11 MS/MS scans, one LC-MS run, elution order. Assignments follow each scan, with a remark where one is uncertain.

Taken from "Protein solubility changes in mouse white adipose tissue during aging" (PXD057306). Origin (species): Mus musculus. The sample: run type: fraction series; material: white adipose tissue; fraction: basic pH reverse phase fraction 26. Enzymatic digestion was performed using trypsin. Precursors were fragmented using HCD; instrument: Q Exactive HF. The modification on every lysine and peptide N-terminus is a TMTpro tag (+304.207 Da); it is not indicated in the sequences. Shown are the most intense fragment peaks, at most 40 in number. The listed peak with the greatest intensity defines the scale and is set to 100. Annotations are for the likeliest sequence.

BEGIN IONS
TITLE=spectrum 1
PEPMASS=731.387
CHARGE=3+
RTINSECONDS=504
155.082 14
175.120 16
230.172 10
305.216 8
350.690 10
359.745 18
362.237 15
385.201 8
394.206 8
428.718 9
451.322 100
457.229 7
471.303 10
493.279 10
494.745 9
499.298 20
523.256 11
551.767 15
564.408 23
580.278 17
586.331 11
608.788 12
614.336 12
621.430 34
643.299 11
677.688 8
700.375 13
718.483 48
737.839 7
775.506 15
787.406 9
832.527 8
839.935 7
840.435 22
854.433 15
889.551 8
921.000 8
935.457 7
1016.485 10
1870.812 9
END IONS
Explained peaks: 451.322 [y1 +K], 564.408 [y2 +I], 621.430 [y3 +G], 718.483 [y4 +P], 359.745 [y4^2+], 775.506 [y5 +G], 832.527 [y6 +G], 889.551 [y7 +G], 362.237 [b1 +G], 499.298 [b2 +H], 586.331 [b3 +S], 700.375 [b5 +GG], 350.690 [b5^2+], 787.406 [b6 +S], 394.206 [b6^2+], 494.745 [b9^2+ +SGG], 523.256 [b10^2+ +G], 551.767 [b11^2+ +G], 580.278 [b12^2+ +G], 608.788 [b13^2+ +G], 737.839 [b17^2+], 385.201 [b6-H2O^2+], 428.718 [b7-H2O^2+], 457.229 [b8-H2O^2+], 643.299 [b14-H2O^2+], 471.303 [a2], 155.082 [int. GP], 305.216 [intact tag]
Peptide: GHSGGSSGGGGGGSGGGPGIK [very high, 99%]

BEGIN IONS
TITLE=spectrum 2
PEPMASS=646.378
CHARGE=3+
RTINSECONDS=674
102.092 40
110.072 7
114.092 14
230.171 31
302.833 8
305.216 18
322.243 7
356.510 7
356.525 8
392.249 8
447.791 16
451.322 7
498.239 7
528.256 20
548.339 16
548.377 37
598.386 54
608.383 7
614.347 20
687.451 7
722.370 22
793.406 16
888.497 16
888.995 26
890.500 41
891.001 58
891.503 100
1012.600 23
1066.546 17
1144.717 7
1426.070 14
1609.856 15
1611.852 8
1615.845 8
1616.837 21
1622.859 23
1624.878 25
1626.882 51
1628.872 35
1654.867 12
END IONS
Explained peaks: 451.322 [y1 +K], 548.377 [y2 +P], 1144.717 [y7], 608.383 [y8^2+ +A], 392.249 [b1 +S], 722.370 [b4 +NSE], 793.406 [b5 +A], 687.451 [y3-NH3], 305.216 [intact tag]
Peptide: SNSEANQVVRPK [high, 90%]

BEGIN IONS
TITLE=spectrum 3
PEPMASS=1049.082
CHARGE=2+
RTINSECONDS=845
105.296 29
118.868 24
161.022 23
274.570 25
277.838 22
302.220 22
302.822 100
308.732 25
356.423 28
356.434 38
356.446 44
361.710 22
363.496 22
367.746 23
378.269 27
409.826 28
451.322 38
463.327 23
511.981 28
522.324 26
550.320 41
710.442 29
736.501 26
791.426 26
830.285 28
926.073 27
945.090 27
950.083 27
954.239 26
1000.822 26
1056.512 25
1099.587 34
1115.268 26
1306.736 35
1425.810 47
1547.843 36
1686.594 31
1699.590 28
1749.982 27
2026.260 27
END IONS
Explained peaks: 451.322 [y1 +K], 710.442 [y4 +STA], 1306.736 [y11], 1547.843 [y14 +PGS], 550.320 [b3 +TGS], 791.426 [b6 +PGS], 378.269 [a1], 522.324 [a3]
Peptide: TGSPGSPSAGGVQSTAK [moderate, 70%]

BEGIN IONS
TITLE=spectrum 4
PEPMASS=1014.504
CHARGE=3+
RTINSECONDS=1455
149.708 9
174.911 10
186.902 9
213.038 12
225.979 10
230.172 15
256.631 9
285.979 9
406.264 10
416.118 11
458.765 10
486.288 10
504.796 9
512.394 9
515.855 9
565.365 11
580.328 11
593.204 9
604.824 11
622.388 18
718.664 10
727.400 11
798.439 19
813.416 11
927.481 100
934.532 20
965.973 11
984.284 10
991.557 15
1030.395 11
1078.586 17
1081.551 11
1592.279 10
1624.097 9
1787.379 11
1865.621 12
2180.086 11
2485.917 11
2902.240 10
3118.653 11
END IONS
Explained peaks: 565.365 [y3 +GGK], 622.388 [y4 +G], 934.532 [y8], 991.557 [y9 +G], 1078.586 [y10 +S], 406.264 [b1 +T], 580.328 [b3 +SS], 727.400 [b4 +F], 798.439 [b5 +A], 927.481 [b6 +E], 1081.551 [b8 +PG], 458.765 [y8-H2O^2+]
Peptide: TSSFAEPGGGGGGGGGGPGGSASGPGGTGGGK [high, 90%]

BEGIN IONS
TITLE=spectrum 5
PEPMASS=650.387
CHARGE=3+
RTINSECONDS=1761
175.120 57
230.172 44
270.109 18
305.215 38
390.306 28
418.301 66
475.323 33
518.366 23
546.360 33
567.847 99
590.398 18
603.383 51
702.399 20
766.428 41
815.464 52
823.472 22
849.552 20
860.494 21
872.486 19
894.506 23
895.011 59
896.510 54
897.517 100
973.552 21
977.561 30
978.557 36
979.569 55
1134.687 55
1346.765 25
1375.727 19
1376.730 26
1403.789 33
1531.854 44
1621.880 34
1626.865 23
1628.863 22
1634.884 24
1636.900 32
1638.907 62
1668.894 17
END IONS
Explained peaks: 175.120 [y1 +R], 849.552 [y4 +EIK], 1134.687 [y7 +GVE], 567.847 [y7^2+], 1346.765 [y9 +PD], 1403.789 [y10 +G], 702.399 [y10^2+], 1531.854 [y12 +GA], 766.428 [y12^2+], 418.301 [b1 +L], 475.323 [b2 +G], 546.360 [b3 +A], 603.383 [b4 +G], 815.464 [b6 +PD], 872.486 [b7 +G], 590.398 [y2-NH3], 390.306 [a1], 518.366 [a3], 270.109 [int. GPD], 305.215 [intact tag]
Peptide: LGAGPDGVEEIKR [very high, 99%]

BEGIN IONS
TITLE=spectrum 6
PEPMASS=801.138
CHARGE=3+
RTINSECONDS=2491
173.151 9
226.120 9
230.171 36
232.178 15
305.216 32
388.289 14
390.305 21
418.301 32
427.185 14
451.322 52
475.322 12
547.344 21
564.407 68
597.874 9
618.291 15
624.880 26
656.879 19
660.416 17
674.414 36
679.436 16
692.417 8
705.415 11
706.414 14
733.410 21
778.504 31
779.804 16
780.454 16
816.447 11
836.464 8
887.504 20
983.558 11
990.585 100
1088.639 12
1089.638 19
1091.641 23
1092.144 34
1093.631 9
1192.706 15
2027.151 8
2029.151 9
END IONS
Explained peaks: 451.322 [y1 +K], 564.407 [y2 +I], 679.436 [y3 +D], 778.504 [y4 +V], 990.585 [y6 +PD], 418.301 [b1 +I], 547.344 [b2 +E], 733.410 [b4 +GE], 656.879 [b6^2+ +M(+15.99)K], 706.414 [b7^2+ +V], 983.558 [y12-H2O^2+], 816.447 [b5-CH4SO], 390.305 [a1], 705.415 [a4], 779.804 [precursor-CH4SO^3+], 427.185 [int. PDVD], 305.216 [intact tag]
Peptide: IEGEM(+15.99)KVPDVDIK [very high, 99%]

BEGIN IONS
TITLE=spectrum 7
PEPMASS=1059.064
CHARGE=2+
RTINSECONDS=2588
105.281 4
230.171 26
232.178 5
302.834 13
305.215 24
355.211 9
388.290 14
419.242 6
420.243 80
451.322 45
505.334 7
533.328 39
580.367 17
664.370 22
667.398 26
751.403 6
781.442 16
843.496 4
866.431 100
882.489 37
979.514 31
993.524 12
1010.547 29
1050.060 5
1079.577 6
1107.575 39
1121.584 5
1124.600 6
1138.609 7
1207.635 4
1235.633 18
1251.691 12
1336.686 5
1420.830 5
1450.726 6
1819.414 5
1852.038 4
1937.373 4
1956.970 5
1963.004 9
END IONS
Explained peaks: 451.322 [y1 +K], 580.367 [y2 +E], 667.398 [y3 +S], 781.442 [y4 +N], 882.489 [y5 +T], 1010.547 [y6 +Q], 1138.609 [y7 +Q], 1251.691 [y8 +L], 420.243 [b1 +D], 533.328 [b2 +I], 664.370 [b3 +M], 751.403 [b4 +S], 866.431 [b5 +D], 979.514 [b6 +L], 1107.575 [b7 +Q], 1235.633 [b8 +Q], 1336.686 [b9 +T], 1450.726 [b10 +N], 993.524 [y6-NH3], 1121.584 [y7-NH3], 505.334 [a2], 1079.577 [a7], 1207.635 [a8], 1050.060 [precursor-H2O^2+], 305.215 [intact tag]
Peptide: DIMSDLQQTNSEK [very high, 99%]

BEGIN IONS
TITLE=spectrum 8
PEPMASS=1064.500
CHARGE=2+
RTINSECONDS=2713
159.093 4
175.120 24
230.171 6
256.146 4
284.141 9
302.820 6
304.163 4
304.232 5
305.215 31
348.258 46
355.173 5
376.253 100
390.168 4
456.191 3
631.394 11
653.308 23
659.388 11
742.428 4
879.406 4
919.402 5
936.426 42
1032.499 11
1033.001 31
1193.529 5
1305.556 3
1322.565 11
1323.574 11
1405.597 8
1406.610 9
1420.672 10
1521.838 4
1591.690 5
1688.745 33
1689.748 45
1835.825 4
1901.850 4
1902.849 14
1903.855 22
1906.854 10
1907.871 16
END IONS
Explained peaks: 175.120 [y1 +R], 304.163 [y2 +E], 653.308 [y4 +YW], 879.406 [y6 +PE], 936.426 [y7 +G], 1193.529 [y9 +QE], 1322.565 [y10 +E], 376.253 [b1 +A], 659.388 [b3 +PW], 919.402 [y7-NH3], 1305.556 [y10-NH3], 1591.690 [y12-CH4SO], 1688.745 [y13-CH4SO], 742.428 [b4-CH4SO], 348.258 [a1], 631.394 [a3], 1032.499 [precursor-CH4SO^2+], 256.146 [int. PW-CO], 284.141 [int. PW], 390.168 [int. PEY], 159.093 [Imm-W], 305.215 [intact tag], 1323.574 [y10 isotope], 1689.748 [y13-CH4SO isotope]
Peptide: APWM(+15.99)EQEGPEYWER [very high, 99%]

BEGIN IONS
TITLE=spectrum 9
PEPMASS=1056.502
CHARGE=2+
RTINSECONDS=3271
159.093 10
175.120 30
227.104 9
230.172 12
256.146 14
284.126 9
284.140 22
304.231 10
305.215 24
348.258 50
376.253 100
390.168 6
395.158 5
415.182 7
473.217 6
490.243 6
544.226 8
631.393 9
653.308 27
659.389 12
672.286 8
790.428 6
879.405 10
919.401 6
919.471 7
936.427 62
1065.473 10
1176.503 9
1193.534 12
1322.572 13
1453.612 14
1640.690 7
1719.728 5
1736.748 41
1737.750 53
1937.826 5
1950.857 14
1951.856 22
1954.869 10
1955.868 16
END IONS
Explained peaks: 175.120 [y1 +R], 490.243 [y3 +WE], 653.308 [y4 +Y], 879.405 [y6 +PE], 936.427 [y7 +G], 1065.473 [y8 +E], 1193.534 [y9 +Q], 1322.572 [y10 +E], 1453.612 [y11 +M], 1736.748 [y13 +PW], 376.253 [b1 +A], 659.389 [b3 +PW], 790.428 [b4 +M], 919.471 [b5 +E], 473.217 [y3-NH3], 919.401 [y7-NH3], 1176.503 [y9-NH3], 1719.728 [y13-NH3], 348.258 [a1], 631.393 [a3], 227.104 [int. PE], 256.146 [int. PW-CO], 284.126 [int. EGP], 284.140 [int. PW], 390.168 [int. PEY], 415.182 [int. PWM], 544.226 [int. PWME], 672.286 [int. PWMEQ], 159.093 [Imm-W], 305.215 [intact tag], 1737.750 [y13 isotope]
Peptide: APWMEQEGPEYWER [very high, 99%]

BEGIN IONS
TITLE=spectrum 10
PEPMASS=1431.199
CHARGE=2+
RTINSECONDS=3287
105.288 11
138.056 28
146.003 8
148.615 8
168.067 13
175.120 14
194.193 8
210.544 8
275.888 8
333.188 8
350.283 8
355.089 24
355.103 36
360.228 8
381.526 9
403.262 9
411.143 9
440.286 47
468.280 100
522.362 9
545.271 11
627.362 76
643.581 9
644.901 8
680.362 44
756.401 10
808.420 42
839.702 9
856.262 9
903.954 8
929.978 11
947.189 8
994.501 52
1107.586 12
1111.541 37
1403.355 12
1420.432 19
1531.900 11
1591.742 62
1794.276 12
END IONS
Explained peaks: 175.120 [y1 +R], 627.362 [y7], 756.401 [y8 +E], 1111.541 [y11 +PEE], 468.280 [b1 +Y], 680.362 [b3 +PD], 808.420 [b4 +Q], 994.501 [b5 +W], 1107.586 [b6 +I], 1591.742 [y17-CH4SO], 440.286 [a1]
Peptide: YPDQWIVPGGGM(+15.99)EPEEEPGGAAVR [high, 90%]

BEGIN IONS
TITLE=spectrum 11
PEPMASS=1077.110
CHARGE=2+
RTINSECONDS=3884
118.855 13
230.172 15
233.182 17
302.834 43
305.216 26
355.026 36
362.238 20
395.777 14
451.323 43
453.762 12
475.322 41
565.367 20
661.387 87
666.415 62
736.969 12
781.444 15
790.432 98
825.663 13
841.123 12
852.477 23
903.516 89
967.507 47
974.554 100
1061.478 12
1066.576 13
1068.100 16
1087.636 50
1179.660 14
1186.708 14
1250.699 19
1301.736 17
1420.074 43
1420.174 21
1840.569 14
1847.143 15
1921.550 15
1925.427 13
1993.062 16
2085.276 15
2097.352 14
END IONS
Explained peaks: 451.323 [y1 +K], 565.367 [y2 +N], 666.415 [y3 +T], 781.444 [y4 +D], 852.477 [y5 +A], 967.507 [y6 +D], 1066.576 [y7 +V], 1179.660 [y8 +L], 1250.699 [y9 +A], 362.238 [b1 +G], 475.322 [b2 +L], 661.387 [b4 +AD], 790.432 [b5 +E], 903.516 [b6 +L], 974.554 [b7 +A], 1087.636 [b8 +L], 1186.708 [b9 +V], 1301.736 [b10 +D], 1068.100 [precursor-H2O^2+], 305.216 [intact tag]
Peptide: GLADELALVDADTNK [very high, 99%]